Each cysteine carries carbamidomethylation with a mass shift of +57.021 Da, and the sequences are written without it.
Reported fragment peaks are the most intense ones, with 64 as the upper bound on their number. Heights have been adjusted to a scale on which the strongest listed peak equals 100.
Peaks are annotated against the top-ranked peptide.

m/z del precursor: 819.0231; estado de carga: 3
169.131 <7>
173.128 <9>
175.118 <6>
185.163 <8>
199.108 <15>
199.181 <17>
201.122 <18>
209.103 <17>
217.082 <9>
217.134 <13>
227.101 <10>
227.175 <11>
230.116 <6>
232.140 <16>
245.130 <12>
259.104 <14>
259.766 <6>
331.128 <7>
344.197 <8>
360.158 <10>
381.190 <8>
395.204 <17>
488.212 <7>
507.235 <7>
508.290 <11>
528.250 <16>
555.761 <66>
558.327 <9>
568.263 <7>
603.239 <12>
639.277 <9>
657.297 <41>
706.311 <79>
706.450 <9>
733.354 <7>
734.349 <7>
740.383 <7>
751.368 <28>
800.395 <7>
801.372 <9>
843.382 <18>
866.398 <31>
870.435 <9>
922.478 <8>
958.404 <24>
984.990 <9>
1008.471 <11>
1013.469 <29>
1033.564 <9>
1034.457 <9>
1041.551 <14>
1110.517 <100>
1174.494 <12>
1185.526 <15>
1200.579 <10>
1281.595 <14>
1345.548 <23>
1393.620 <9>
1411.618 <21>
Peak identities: 175.118 [y1], 232.140 [y2], 395.204 [y3], 508.290 [y4], 751.368 [y6], 866.398 [y7], 1013.469 [y8], 507.235 [y8 2+], 1110.517 [y9], 555.761 [y9 2+], 1281.595 [y11], 209.103 [b2], 381.190 [b4], 528.250 [b5], 657.297 [b6], 843.382 [b7], 958.404 [b8], 1174.494 [b10], 1345.548 [b12], 733.354 [y6-H2O], 734.349 [y6-NH3], 639.277 [b6-H2O], 217.082 [internal DT], 217.134 [internal PF-CO], 245.130 [internal PF], 360.158 [internal PFD], 488.212 [internal PFDQ], 603.239 [internal PFDQD]
Likeliest peptide: HATAFEWDTDGNPFDQDIYGR
Estimated confidence: 99%
Close rivals: nothing close
Elemental formula: C109H147N29O37
Backbone bonds with an ion: 15 of 20
Residues the ladder does not order: H1-A2, T3-A4, T9-D10, G11-N12, Q16-D17

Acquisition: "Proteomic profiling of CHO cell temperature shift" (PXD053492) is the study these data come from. Sample: Cricetulus griseus. Conditions of this sample: strain: CHO-K1 (monoclonal antibody producing); material: cells; medium: SFM-II; treatment: 37 °C (no shift). The protease used was trypsin. Spectra were recorded on Orbitrap Eclipse using HCD fragmentation.